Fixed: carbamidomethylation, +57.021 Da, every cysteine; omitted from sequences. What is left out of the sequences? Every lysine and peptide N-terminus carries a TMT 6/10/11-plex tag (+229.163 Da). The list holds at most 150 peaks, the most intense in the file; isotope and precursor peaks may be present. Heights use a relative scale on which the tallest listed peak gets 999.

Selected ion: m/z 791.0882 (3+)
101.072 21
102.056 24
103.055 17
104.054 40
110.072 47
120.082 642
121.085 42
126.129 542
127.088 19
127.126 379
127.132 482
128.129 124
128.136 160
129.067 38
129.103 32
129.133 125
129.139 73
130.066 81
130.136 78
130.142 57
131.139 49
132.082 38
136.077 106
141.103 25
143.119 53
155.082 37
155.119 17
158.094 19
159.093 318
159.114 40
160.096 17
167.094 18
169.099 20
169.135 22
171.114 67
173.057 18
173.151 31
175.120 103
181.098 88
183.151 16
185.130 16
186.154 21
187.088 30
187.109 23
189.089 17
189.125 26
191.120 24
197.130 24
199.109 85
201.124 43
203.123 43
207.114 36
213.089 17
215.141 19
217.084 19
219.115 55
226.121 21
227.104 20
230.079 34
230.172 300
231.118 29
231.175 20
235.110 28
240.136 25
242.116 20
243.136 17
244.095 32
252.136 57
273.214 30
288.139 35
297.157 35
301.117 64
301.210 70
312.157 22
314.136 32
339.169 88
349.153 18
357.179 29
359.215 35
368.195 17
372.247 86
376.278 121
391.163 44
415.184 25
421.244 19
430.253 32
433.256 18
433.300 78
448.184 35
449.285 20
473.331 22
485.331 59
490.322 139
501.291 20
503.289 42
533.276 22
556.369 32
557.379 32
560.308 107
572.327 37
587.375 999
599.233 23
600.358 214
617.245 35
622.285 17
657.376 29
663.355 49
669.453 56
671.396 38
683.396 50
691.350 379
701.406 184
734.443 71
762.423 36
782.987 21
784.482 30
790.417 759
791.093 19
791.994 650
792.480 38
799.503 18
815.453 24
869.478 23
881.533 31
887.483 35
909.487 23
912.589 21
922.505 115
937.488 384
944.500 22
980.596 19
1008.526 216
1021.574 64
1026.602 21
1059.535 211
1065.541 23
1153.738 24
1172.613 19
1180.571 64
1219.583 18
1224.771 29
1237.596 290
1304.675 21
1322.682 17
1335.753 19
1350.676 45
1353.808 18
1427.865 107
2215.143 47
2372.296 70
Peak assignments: y1 +K 376.278; y2 +G 433.300; y3 +G 490.322; y4 +P 587.375; y5 +F 734.443; y7 +MG 922.505; y8 +V 1021.574; b1 +A 301.210; b2 +A 372.247; b3 +M 503.289; b4 +G 560.308; b5 +M 691.350; b7 +VF 937.488; b8 +A 1008.526; b9 +G 1065.541; b10 +D 1180.571; b11 +G 1237.596; b12 +I 1350.676; y5-NH3^2 359.215; b11-H2O 1219.583; a1 273.214; a5 663.355; a7 909.487; a12 1322.682; int AG-CO 101.072; int PG-CO 127.088; int AG 129.067; int GI-CO 143.119; int PG 155.082; int GI 171.114; int GD 173.057; int FA-CO 191.120; int MV-CO 203.123; int FA 219.115; int GDG 230.079; int MV 231.118; int AGD 244.095; int GMV 288.139; int AGDG 301.117; int FAGD 391.163; imm. M 104.054; imm. F 120.082; whole tag 230.172; tag reporter 126.129; tag reporter 127.126; tag reporter 127.132; tag reporter 128.129; tag reporter 128.136; tag reporter 129.133; tag reporter 129.139; tag reporter 130.136; tag reporter 130.142; tag reporter 131.139; imm. F isotope 121.085; whole tag isotope 231.175
Best candidate: AAMGMVFAGDGIVMGFPGGK
Probability: 99%
Calculated monoisotopic mass: 2370.2304 Da | Precursor mass error: +5.2 ppm | Matched intensity: 58% | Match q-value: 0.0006 | Taxon: Cupriavidus necator | Precursor neutral mass: 2370.243 Da

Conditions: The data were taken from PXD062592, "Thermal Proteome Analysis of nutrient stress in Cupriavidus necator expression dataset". The origin of the sample is Cupriavidus necator H16. The sample: strain: H16; material: cells. Digestion of the proteins employed trypsin. The mass spectrometer was Q Exactive. Charge deconvolution was applied to those fragments whose charge was readable.